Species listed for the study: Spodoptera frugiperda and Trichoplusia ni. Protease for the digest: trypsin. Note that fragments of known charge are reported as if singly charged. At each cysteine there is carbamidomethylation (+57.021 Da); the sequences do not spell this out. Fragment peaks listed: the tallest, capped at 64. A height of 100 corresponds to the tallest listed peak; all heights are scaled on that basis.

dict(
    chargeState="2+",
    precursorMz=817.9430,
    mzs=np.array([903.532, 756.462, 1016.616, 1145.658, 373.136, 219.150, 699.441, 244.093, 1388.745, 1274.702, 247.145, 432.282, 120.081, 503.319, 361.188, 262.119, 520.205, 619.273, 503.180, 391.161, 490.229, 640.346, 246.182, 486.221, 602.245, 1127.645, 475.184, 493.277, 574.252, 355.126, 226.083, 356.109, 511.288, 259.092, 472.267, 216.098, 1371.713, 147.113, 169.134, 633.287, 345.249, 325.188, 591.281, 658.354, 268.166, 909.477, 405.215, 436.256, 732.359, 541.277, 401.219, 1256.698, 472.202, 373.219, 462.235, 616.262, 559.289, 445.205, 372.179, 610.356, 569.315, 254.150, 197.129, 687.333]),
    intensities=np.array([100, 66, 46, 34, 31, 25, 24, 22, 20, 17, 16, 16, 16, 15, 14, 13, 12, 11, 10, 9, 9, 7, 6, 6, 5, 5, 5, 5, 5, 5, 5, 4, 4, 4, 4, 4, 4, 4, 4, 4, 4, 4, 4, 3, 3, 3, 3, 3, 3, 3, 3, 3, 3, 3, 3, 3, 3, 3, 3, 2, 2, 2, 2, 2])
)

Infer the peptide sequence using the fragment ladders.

Precursor m/z 817.9430, charge 2+, neutral mass 1633.871 Da.

y-ion ladder, read starting at the C-terminus, from H2O plus a proton (19.018):
y1 147.113: +128.095 = K
y2 246.182: +99.069 = V
y3 345.249: +99.067 = V
y4 432.282: +87.033 = S
y5 503.319: +71.037 = A
y7 699.441: +196.122 = a gap that fits P + V (order open)
y8 756.462: +57.021 = G
y9 903.532: +147.070 = F
y10 1016.616: +113.084 = L/I
y11 1145.658: +129.042 = E
y12 1274.702: +129.044 = E
y13 1388.745: +114.043 = N
Last y -> MH+ (whole peptide): 246.13 = a gap that fits F + V (order open)

Beginning at a proton (1.007), read the b ions from the N-terminus:
b2 247.145: +246.138 = a gap that fits F + V (order open)
b3 361.188: +114.043 = N
b4 490.229: +129.041 = E
b5 619.273: +129.044 = E
b6 732.359: +113.086 = L/I

These steps get as far as [246.138 Da]NEELFG[196.122 Da]ASVVK, leaving the gaps open. L stands for leucine or isoleucine, which have the same mass.

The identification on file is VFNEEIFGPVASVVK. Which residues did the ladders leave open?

246.138: VF, 246.137 by calculation
196.122: PV, 196.121 by calculation
Peptide mass: 1633.872 Da (calculated).

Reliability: confident, 99%
Peak assignments:
903.532 y9
756.462 y8
1016.616 y10
1145.658 y11
373.136 int NEE
219.150 a2
699.441 y7
244.093 int NE
1388.745 y13
1274.702 y12
247.145 b2
432.282 y4
120.081 imm. F
503.319 y5
361.188 b3
262.119 int FN
520.205 int FNEE
619.273 b5
391.161 int FNE
490.229 b4
246.182 y2
486.221 int NEEI
602.245 b5-NH3
1127.645 y11-H2O
355.126 int NEE-H2O
226.083 int NE-H2O
259.092 int EE
216.098 int NE-CO
147.113 y1
169.134 int PV-CO
345.249 y3
325.188 int GPVA
591.281 a5
268.166 int PVA
732.359 b6
401.219 int FGPV
1256.698 y12-H2O
462.235 a4
372.179 int EEI
254.150 int GPV
197.129 int PV